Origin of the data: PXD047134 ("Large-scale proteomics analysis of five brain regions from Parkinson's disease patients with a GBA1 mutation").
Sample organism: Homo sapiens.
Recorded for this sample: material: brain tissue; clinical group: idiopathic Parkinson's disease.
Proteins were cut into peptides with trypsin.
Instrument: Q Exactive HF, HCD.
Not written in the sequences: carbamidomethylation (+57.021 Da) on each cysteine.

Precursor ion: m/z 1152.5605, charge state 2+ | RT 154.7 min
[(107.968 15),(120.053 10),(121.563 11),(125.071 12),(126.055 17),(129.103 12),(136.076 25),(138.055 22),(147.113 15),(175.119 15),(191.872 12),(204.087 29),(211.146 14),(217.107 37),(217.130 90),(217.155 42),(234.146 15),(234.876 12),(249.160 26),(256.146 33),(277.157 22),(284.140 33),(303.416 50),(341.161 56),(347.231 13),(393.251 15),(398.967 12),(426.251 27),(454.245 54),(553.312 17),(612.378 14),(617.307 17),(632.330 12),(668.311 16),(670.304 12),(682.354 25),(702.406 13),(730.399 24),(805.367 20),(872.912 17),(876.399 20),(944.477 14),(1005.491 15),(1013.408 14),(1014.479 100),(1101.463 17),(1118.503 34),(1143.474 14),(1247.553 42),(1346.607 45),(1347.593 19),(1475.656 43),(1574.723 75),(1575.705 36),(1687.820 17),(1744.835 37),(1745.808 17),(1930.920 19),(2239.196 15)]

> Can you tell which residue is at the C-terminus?
K, that is, lysine.

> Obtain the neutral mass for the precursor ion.
Mass (neutral) 2303.106 Da, computed as (m/z − 1.00728) × 2.

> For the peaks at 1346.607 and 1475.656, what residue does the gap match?
Subtraction gives 129.049, which matches the residue mass of glutamate (E) (129.043).

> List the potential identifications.
LYPWGIVEVENQAHCDFVK, probability 0.99

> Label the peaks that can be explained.
1014.48 is y(17)(2+), 1574.72 is y(13), 341.16 is internal PWG, 454.25 is internal PWGI, 1346.61 is y(11), 1475.66 is y(12), 1247.55 is y(10), 1744.84 is y(15), 1118.50 is y(9), 256.15 is internal PW-CO, 284.14 is internal PW, 249.16 is a(2), 136.08 is Y immonium, 682.35 is internal PWGIVE, 730.40 is b(6), 277.16 is b(2), 805.37 is y(6), 876.40 is y(7), 1930.92 is y(16), 872.91 is y(15)(2+), 617.31 is b(5), 1101.46 is y(9)-NH3, 553.31 is internal PWGIV, 1687.82 is y(14), 668.31 is y(5), 1005.49 is y(17)-H2O(2+), 147.11 is y(1), 393.25 is y(3), 129.10 is y(1)-H2O

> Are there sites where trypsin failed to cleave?
Zero.